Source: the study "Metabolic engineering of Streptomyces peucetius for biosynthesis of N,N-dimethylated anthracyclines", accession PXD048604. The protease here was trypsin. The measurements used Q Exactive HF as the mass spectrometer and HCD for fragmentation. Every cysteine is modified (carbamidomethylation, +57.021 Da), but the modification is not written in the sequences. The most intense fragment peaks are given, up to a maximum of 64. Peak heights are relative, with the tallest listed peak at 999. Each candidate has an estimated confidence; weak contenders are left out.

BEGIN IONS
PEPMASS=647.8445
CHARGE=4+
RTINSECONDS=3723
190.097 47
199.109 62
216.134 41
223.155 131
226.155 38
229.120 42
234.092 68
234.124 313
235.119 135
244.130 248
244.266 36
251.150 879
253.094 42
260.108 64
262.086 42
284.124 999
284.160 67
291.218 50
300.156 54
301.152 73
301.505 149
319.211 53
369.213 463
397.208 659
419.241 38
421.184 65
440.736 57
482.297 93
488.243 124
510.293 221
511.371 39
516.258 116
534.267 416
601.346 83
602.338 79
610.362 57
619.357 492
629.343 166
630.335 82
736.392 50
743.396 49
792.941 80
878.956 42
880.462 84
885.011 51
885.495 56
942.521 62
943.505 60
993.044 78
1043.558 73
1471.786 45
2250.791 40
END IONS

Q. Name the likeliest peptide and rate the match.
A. SGVVCTTDALLHDLLLHRVPKDE
Estimated probability: 0.99
Other candidates: -

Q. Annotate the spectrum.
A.
m/z 488.243: y(4)
m/z 743.396: y(6)
m/z 880.462: y(7)
m/z 440.736: y(7)++
m/z 610.362: y(10)++
m/z 1471.786: y(12)
m/z 736.392: y(12)++
m/z 792.941: y(13)++
m/z 885.011: y(15)++
m/z 942.521: y(16)++
m/z 993.044: y(17)++
m/z 1043.558: y(18)++
m/z 244.130: b(3)
m/z 601.346: y(10)-H2O++
m/z 216.134: a(3)

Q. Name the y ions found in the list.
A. y4, y6, y7, y10, y12, y13, y15, y16, y17 and y18.

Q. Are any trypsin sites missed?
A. Missed cleavage count: 2; located after R18 and K21.

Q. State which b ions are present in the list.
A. b3.

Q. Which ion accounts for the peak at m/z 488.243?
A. The peak at m/z 488.243 is the ion y(4), which here means the last 4 residues (PKDE), charge 1+.